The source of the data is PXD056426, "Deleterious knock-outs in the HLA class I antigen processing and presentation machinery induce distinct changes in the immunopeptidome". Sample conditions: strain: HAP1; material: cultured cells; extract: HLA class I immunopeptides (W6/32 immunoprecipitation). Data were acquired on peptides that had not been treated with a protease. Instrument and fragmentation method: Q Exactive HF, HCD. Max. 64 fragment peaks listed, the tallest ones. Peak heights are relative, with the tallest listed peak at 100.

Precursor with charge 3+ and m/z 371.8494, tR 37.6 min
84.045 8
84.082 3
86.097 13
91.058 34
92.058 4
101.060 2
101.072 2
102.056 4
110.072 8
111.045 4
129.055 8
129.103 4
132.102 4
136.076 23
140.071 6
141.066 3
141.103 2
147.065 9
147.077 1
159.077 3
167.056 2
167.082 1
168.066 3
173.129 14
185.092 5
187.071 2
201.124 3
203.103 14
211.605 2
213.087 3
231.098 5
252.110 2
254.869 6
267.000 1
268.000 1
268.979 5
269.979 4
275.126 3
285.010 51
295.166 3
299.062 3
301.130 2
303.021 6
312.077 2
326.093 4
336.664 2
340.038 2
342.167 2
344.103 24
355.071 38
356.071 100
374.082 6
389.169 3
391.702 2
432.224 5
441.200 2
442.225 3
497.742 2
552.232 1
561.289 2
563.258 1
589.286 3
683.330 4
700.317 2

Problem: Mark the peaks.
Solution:
  132.102 y1
  295.166 y2
  432.224 y3
  683.330 y5
  342.167 y5^2
  391.702 y6^2
  442.225 y7^2
  231.098 b2
  497.742 y8-H2O^2
  213.087 b2-H2O
  203.103 a2
  84.045 immonium E-H2O
  86.097 immonium L/I
  102.056 immonium E
  110.072 immonium H
  136.076 immonium Y

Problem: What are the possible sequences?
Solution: TETVNHHYL
Estimated probability: 99%

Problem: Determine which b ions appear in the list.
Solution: b2.

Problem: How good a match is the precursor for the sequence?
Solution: The computed m/z is 371.8490; the error is therefore +1.2 ppm.